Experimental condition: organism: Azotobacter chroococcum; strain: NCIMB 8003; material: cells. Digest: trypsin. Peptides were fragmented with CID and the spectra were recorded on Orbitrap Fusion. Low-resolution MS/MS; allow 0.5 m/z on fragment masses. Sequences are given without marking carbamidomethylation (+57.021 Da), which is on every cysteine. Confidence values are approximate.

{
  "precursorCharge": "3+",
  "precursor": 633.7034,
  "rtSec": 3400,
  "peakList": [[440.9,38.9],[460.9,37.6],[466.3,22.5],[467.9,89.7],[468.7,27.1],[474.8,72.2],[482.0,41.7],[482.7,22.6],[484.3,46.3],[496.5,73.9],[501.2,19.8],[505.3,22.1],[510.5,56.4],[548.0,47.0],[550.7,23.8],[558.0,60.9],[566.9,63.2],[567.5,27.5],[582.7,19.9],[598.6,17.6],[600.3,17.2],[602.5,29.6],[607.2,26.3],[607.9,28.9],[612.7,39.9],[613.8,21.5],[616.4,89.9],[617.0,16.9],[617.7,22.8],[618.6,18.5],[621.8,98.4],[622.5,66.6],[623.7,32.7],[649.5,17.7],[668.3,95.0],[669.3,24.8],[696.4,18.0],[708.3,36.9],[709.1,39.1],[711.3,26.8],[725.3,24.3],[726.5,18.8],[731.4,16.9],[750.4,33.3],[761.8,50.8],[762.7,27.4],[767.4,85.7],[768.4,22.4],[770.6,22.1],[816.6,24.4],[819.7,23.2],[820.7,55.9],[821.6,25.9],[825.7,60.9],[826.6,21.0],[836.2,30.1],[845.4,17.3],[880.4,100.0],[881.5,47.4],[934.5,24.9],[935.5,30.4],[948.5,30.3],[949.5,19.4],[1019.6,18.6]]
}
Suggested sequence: VGTLLPKNPVLVYNDTR - 99%
Mods: none
Theoretical neutral mass: 1898.0625 Da
Mass error: +13.6 ppm
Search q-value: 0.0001
Precursor neutral mass: 1898.088 Da
Order not shown by the fragments: V1-L5, P6-P9, N14-R17
Fragment assignments:
y4	505.3
y5	668.3
y6	767.4
y7	880.4
y12^2	708.3
b5	484.3
b9^2	460.9
b10	1019.6
b10^2	510.5
b11^2	566.9
b12^2	616.4
b5-18	466.3
y5 13C	669.3
y6 13C	768.4
y7 13C	881.5